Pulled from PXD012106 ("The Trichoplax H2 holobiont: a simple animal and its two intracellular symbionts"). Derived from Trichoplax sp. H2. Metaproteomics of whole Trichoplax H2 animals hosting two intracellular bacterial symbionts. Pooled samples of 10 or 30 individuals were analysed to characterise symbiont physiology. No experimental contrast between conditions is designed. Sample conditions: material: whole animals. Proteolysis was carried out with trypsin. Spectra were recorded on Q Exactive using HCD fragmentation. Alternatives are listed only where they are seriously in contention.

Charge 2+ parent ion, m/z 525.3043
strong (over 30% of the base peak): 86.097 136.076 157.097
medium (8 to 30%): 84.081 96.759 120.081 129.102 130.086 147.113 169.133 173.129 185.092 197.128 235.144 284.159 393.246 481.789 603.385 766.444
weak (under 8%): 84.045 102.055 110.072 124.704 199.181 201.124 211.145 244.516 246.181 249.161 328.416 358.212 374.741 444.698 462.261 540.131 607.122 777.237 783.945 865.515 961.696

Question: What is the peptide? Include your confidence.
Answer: SPVYPLFVK
Est. probability: 0.99

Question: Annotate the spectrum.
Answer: 84.08: imm K-NH3, 86.10: imm L/I, 120.08: imm F, 129.10: y1-H2O, 130.09: y1-NH3, 136.08: imm Y, 147.11: y1, 157.10: a2, 169.13: PV-CO internal, 185.09: b2, 197.13: PV internal, 211.15: PL internal, 246.18: y2, 284.16: b3, 358.21: PLF internal, 393.25: y3, 481.79: y8 2+, 603.39: y5, 766.44: y6, 865.52: y7

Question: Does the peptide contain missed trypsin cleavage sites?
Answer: No site was missed.

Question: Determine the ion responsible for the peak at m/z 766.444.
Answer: The ion y6 gives the peak at m/z 766.444; it corresponds to the last 6 residues (YPLFVK), charge 1+.

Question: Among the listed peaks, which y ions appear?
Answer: y1, y2, y3, y5, y6, y7 and y8.